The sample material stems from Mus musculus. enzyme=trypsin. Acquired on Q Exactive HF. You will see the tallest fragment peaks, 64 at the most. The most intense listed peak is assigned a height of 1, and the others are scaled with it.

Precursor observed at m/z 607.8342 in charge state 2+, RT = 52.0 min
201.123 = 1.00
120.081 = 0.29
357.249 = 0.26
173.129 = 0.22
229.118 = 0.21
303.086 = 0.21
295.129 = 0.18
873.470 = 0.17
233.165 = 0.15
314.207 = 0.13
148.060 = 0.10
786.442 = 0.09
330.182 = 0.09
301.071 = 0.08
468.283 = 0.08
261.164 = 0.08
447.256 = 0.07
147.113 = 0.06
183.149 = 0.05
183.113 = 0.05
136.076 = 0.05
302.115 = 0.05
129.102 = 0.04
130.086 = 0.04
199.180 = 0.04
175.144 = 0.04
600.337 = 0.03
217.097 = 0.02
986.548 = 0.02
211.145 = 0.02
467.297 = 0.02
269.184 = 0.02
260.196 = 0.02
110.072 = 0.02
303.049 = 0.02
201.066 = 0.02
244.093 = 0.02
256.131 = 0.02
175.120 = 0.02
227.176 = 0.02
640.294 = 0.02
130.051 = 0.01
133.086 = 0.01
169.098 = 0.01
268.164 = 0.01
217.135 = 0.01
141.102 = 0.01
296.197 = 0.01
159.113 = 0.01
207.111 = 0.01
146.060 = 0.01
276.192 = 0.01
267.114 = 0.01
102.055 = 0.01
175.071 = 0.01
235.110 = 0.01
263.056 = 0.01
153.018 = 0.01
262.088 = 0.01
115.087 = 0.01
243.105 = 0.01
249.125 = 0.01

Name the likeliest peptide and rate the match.
DLLSSVDQPLK [high]

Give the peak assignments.
129.102,y1-H2O
130.086,y1-NH3
147.113,y1
175.071,SS internal
183.149,PL-CO internal
199.180,LL-CO internal
201.123,a2
211.145,PL internal
227.176,LL internal
229.118,b2
244.093,DQ internal
260.196,y2
314.207,a3
357.249,y3
467.297,y4-H2O
468.283,y4-NH3
600.337,y5
786.442,y7
873.470,y8
986.548,y9

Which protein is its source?
F-actin-capping protein subunit beta (Capzb, P47757), residues 38 to 48 (shared; other genes: 1).